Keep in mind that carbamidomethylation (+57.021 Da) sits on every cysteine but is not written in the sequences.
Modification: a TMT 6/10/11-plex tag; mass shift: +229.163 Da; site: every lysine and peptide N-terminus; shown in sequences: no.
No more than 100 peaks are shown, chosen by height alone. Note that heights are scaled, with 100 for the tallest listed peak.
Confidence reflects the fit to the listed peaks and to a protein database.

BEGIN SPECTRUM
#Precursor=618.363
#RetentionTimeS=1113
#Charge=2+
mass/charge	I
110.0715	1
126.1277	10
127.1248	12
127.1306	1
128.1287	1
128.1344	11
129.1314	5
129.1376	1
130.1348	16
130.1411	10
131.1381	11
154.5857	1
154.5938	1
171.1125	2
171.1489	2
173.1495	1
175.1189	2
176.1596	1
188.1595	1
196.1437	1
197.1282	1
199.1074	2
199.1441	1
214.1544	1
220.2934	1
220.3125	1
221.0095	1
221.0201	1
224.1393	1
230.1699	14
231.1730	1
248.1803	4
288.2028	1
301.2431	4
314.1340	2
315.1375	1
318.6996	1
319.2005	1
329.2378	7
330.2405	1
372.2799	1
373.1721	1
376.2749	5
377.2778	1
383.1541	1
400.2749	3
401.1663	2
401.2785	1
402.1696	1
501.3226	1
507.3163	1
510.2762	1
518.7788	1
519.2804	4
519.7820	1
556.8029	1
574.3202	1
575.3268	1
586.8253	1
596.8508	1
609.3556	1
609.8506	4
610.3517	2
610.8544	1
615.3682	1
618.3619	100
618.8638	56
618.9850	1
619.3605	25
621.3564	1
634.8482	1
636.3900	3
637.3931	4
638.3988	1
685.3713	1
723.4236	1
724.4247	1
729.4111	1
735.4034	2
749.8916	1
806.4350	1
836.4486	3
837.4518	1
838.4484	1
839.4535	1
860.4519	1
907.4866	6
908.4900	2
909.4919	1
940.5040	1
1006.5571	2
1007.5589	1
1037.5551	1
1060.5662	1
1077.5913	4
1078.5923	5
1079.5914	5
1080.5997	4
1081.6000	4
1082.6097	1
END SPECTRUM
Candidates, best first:
#1 VATNNMK: near certain
Modifications: only the fixed ones
Formula: C47[13C]8H96N12[15N]2O15S
Calculated monoisotopic mass: 1234.7109 Da
Explained intensity: 79%
Backbone bonds with an ion: 6 of 6
From protein: 2-oxoglutarate oxidoreductase (DQK91_04190, A0A6P1ZN89)
Taxon: Oceanidesulfovibrio marinus
Neutral mass: 1234.711 Da
Order not shown by the fragments: none
What each peak is: reporter ion 126.1277 | reporter ion 127.1248 | reporter ion 127.1306 | reporter ion 128.1287 | reporter ion 128.1344 | reporter ion 129.1314 | reporter ion 129.1376 | reporter ion 130.1348 | reporter ion 130.1411 | reporter ion 131.1381 | tag ion 230.1699 | tag ion isotope 231.1730 | a1 301.2431 | b1 329.2378 | b1 isotope 330.2405 | a2 372.2799 | y1 376.2749 | y1 isotope 377.2778 | b2 400.2749 | b2 isotope 401.2785 | b3 501.3226 | y2 507.3163 | p-H2O++ 609.3556 | p-NH3++ 609.8506 | p-NH3++ isotope 610.3517 | p-NH3++ 2nd isotope 610.8544 | b4 615.3682 | p++ 618.3619 | p++ isotope 618.8638 | p++ 2nd isotope 619.3605 | y3 621.3564 | b5 729.4111 | y4 735.4034 | y5 836.4486 | y5 isotope 837.4518 | b6 860.4519 | y6 907.4866 | y6 isotope 908.4900 | y6 2nd isotope 909.4919

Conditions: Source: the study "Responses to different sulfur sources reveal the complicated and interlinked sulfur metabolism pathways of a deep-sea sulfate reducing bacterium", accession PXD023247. Biological source: Oceanidesulfovibrio marinus. Experimental condition: run type: fraction series; strain: CS1; material: cells. Digestion: trypsin. Acquired on Q Exactive Plus with HCD.